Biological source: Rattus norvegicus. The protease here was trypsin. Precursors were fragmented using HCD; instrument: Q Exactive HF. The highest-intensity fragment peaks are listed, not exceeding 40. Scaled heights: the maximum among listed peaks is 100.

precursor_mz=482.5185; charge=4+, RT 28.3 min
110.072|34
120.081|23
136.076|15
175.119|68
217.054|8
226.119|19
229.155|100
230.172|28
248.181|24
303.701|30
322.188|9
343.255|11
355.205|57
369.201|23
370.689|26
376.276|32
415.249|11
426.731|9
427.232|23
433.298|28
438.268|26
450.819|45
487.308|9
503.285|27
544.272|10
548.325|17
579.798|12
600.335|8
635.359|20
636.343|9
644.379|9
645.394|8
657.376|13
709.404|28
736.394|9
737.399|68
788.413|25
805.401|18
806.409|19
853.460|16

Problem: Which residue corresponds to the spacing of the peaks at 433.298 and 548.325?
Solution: For a gap of 115.027, the match is aspartate (D), with residue mass 115.027.

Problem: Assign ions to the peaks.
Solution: 376.276 (y1) | 433.298 (y2) | 548.325 (y3) | 635.359 (y4) | 370.689 (b4(2+)) | 853.460 (b5) | 427.232 (b5(2+)) | 110.072 (immonium H) | 230.172 (whole tag)

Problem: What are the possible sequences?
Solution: [TMT6plex]-MHNQIPQITSDGK[TMT6plex], probability 99%

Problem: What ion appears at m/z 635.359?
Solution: Identity of m/z 635.359: y4 - the last 4 residues (SDGK), charge 1+.

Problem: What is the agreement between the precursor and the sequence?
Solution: The m/z calculates to 482.5172, so the error is +2.6 ppm.

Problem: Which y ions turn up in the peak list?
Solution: y1, y2, y3 and y4.

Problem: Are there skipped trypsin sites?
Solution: No missed cleavages.